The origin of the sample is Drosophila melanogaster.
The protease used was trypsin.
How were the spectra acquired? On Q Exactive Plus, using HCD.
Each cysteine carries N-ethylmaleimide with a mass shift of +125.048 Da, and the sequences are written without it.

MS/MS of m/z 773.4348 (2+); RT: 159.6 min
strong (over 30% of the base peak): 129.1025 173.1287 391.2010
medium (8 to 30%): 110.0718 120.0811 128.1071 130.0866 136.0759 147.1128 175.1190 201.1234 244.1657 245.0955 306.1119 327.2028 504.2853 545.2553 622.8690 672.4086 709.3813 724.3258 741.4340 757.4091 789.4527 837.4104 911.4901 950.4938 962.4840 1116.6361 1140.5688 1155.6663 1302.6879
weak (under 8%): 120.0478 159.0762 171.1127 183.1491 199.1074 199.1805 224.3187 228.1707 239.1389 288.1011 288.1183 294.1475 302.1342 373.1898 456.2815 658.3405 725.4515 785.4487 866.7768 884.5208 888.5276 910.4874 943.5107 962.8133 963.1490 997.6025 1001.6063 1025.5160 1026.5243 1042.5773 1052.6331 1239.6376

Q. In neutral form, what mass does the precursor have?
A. 1544.855 Da, the result of (m/z minus 1.00728) times 2.

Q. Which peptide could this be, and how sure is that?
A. SDVKDLVSVVIPM[+15.9949]K
Confidence: confident, 99%

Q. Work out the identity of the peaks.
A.
- y(1), 147.1128
- y(2), 294.1475
- y(3), 391.2010
- y(4), 504.2853
- y(7), 789.4527
- y(8), 888.5276
- y(9), 1001.6063
- y(10), 1116.6361
- y(11)^2, 622.8690
- y(12)^2, 672.4086
- b(3), 302.1342
- b(5), 545.2553
- b(6), 658.3405
- b(7), 757.4091
- b(9), 943.5107
- b(10), 1042.5773
- b(11), 1155.6663
- y(1)-18, 129.1025
- y(1)-17, 130.0866
- y(3)-64, 327.2028
- y(3)-18, 373.1898
- y(7)-64, 725.4515
- y(10)-64, 1052.6331
- precursor-64^2, 741.4340
- int(VKDL), 456.2815

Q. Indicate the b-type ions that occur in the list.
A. b3, b5, b6, b7, b9, b10 and b11.

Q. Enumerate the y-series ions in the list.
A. y1, y2, y3, y4, y7, y8, y9, y10, y11 and y12.

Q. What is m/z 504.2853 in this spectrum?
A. The peak at m/z 504.2853 is assigned to y(4), which represents the last 4 residues (IPMK), charge 1+.